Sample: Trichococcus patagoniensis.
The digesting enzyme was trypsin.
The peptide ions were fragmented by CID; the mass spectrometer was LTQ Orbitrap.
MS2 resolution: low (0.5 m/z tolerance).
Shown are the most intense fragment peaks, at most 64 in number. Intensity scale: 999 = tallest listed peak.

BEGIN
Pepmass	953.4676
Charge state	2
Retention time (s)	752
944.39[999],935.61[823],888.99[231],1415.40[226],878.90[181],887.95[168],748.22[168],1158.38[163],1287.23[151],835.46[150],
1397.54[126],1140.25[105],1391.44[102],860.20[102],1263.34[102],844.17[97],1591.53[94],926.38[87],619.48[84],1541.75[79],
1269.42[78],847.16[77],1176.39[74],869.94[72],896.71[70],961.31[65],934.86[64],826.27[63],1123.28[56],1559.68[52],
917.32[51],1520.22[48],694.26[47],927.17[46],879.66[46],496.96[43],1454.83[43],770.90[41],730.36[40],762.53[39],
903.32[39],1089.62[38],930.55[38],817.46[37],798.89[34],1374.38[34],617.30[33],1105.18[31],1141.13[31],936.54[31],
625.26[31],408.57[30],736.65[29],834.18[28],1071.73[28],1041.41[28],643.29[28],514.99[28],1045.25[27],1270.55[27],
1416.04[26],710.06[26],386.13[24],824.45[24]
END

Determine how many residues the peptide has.
18 residues.

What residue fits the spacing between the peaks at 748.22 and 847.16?
Observed difference: 98.94. Matching residue: valine (V). Residue mass: 99.07.

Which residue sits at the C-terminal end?
L/I, that is, leucine or isoleucine.

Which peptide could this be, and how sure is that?
1. EGKAEQSSQNVEKGSQSI (99%)

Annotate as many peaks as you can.
386.13 b4 | 496.96 b5-H2O | 514.99 b5 | 625.26 b6-H2O | 643.29 b6 | 748.22 y7 | 844.17 b16++ | 847.16 y8 | 860.20 y16++ | 878.90 b17-H2O++ | 887.95 b17++ | 888.99 y17++ | 917.32 a9 | 944.39 p-H2O++ | 961.31 y9 | 1140.25 b11-H2O | 1141.13 b11-H2O isotope | 1158.38 b11 | 1176.39 y11 | 1263.34 y12 | 1269.42 b12-H2O | 1270.55 b12-H2O isotope | 1287.23 b12 | 1374.38 y13-NH3 | 1391.44 y13 | 1397.54 b13-H2O | 1415.40 b13 | 1559.68 b15 | 1591.53 y15

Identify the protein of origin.
Glycerol-3-phosphate dehydrogenase [NAD(P)+] (gpsA, A0A2T5IME9), residues 331 to 348.